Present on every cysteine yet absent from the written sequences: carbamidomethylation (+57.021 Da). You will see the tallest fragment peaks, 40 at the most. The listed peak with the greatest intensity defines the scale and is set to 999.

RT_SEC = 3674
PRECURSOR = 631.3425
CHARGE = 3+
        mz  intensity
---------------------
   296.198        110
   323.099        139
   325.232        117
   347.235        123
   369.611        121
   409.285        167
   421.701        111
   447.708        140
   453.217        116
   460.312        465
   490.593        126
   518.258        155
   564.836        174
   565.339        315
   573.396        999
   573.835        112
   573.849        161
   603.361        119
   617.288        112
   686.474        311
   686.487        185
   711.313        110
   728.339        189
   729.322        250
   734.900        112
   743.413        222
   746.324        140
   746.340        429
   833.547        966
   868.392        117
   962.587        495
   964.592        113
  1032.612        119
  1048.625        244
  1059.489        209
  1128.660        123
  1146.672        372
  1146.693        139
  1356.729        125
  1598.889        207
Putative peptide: EFLQNNPSEFILLSIK
Estimated confidence: 0.99
Also possible: none
Modifications: none
Formula: C88H138N20O26
Error: -1.8 ppm
Cleavages seen: 8 of 15
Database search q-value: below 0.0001
Peak annotations:
573.396 → y5
833.547 → y7
962.587 → y8
460.312 → y4
746.340 → b6
1146.672 → y10
565.339 → y10-17^2
729.322 → b6-17
743.413 → y13-17^2
1059.489 → b9
1598.889 → y14-17
728.339 → b6-18
686.487 → y6
564.836 → y10-18^2
518.258 → b4
1356.729 → y12-18
347.235 → y3
1128.660 → y10-18
1032.612 → y9-17
573.835 → y10^2

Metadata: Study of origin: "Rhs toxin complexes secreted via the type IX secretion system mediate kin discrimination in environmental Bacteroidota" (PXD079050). The sample was obtained from Chryseobacterium nematophagum. Sample details: material: culture supernatant (secreted proteins); genotype: wild type; time: overnight culture; extract: TCA precipitation. The proteins were cleaved with trypsin. The mass spectrometer used for acquisition was timsTOF HT.